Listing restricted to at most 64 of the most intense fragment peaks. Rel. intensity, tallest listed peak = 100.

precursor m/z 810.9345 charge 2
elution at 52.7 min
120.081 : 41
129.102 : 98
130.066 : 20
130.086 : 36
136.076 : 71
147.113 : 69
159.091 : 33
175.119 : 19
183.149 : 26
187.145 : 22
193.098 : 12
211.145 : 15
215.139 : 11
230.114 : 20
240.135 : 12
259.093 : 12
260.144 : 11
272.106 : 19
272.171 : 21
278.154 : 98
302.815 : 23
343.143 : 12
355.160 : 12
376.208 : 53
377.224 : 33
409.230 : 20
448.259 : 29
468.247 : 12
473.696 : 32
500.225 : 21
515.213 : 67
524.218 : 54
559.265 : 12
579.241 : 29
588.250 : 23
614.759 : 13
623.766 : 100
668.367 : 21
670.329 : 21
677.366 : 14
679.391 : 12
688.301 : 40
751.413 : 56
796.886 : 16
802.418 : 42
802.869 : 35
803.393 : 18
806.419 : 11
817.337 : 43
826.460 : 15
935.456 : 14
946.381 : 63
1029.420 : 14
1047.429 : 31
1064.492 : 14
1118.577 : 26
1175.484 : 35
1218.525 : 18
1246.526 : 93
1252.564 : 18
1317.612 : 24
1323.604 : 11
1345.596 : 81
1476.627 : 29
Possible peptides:
1. GVESIVAVDWRHPR 90%
Modifications: none; Chemical formula: C72H113N23O20; Theoretical neutral mass: 1619.8532 Da; Precursor mass error: +0.8 ppm; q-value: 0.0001; Protein match: Eukaryotic translation initiation factor 2D (Eif2d, Q61211); Protein's organism: Mus musculus; Measured neutral mass: 1619.854 Da; Order not fixed by the main ion series: G1-E3, S4-D9, W10-R11
Fragment annotation: 175.12 [y1], 272.17 [y2], 409.23 [y3], 751.41 [y5], 668.37 [y11²⁺], 1118.58 [y9-NH3], 355.16 [b4-H2O], 468.25 [b5-H2O], 129.10 [a2], 802.42 [parent-NH3²⁺], 159.09 [Imm-W]

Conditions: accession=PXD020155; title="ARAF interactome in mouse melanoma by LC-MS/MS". organism=Mus musculus. Protease for the digest: trypsin. Fragmentation by HCD; spectra measured on Q Exactive HF-X.